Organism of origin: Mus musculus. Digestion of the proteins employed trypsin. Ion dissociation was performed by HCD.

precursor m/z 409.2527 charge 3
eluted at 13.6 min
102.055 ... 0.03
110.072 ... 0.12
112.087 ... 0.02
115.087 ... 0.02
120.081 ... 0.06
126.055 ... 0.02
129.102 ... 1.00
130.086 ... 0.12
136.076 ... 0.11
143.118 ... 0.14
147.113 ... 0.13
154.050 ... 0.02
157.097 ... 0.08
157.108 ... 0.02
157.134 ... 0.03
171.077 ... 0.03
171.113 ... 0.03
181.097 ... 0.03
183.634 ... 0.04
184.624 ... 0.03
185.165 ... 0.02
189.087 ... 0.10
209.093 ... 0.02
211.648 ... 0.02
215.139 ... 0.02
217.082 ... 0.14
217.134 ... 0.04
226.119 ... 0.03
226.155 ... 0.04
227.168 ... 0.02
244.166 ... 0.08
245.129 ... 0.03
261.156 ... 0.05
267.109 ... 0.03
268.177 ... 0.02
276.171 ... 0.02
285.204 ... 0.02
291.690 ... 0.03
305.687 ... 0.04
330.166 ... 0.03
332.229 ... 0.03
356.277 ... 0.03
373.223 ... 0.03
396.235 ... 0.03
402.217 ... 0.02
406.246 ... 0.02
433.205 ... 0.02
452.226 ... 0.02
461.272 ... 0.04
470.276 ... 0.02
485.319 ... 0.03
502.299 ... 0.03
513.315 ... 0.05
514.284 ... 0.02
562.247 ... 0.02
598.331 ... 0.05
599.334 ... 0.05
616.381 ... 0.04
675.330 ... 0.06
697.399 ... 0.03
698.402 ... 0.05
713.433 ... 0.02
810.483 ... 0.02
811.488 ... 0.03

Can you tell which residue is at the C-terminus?
K = lysine.

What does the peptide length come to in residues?
10 residues long.

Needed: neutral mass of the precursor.
1224.736 Da [(m/z − 1.00728) × 3].

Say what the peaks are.
y1-H2O 129.102, y1 147.113, y1-NH3 130.086, y2 244.166, imm F 120.081, b4 513.315, y5 616.381, b5(2+) 305.687, y2-H2O 226.155, b3-H2O(2+) 183.634, imm E 102.055, a4 485.319, a3 356.277, y4-NH3 502.299, b2-NH3 268.177, imm R-NH3 112.087, b2 285.204, y6 713.433

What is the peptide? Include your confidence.
RKVEPPFKPK
P(correct): 99%

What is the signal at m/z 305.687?
That peak, m/z 305.687, is b5(2+): the first 5 residues (RKVEP), charge 2+.

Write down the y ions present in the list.
y1, y2, y5 and y6.

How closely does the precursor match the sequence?
The mass error is +1.6 ppm, as the calculated m/z is 409.2520.